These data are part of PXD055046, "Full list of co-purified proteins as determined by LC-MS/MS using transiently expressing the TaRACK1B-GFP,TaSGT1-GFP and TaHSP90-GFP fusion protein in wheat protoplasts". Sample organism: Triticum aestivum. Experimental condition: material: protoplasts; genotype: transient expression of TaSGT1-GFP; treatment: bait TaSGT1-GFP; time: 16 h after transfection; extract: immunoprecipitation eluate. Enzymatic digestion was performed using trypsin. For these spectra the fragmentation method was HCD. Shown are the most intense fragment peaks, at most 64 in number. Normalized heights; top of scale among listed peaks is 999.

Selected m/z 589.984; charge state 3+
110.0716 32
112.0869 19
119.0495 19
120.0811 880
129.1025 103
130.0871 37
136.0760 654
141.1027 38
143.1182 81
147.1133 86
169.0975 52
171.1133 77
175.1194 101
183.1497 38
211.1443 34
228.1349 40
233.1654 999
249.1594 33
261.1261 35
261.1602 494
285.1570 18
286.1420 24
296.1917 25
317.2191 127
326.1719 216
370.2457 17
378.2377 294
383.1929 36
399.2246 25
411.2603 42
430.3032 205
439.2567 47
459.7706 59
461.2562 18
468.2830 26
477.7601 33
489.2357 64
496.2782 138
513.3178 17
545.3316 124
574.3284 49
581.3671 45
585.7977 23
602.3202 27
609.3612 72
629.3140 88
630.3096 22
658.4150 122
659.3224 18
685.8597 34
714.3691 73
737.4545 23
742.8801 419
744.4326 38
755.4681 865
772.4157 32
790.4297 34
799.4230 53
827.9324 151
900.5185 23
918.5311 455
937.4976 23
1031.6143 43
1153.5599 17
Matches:
1) LGIGGLSSEFTDIFRR [0.99]
PTMs: none
Molecular formula: C79H126N22O24
Theoretical neutral mass: 1766.9315 Da
Share of listed intensity explained: 27%
Cleavages seen: 10 of 15
Measured neutral mass: 1766.930 Da
Stretches of unproven order: S8-E9, F10-D12, I13-R15
Interpreted peaks:
- 112.0869: imm(R-NH3)
- 120.0811: imm(F)
- 143.1182: a2
- 171.1133: b2
- 175.1194: y1
- 228.1349: int. GIG
- 285.1570: int. GIGG
- 296.1917: y4++
- 477.7601: y7++
- 585.7977: y9++
- 629.3140: y10++
- 685.8597: y11++
- 714.3691: y12++
- 742.8801: y13++
- 790.4297: y6-NH3
- 799.4230: y14++
- 827.9324: y15++
- 937.4976: y7-NH3
- 1153.5599: y9-NH3
Probably co-isolated: FLYPLDIGIK (2+), giving y1 147.1133, b2 261.1602, y3 317.2191, y4 430.3032, y5 545.3316, y6 658.4150, y7 755.4681, y8 918.5311, y9 1031.6143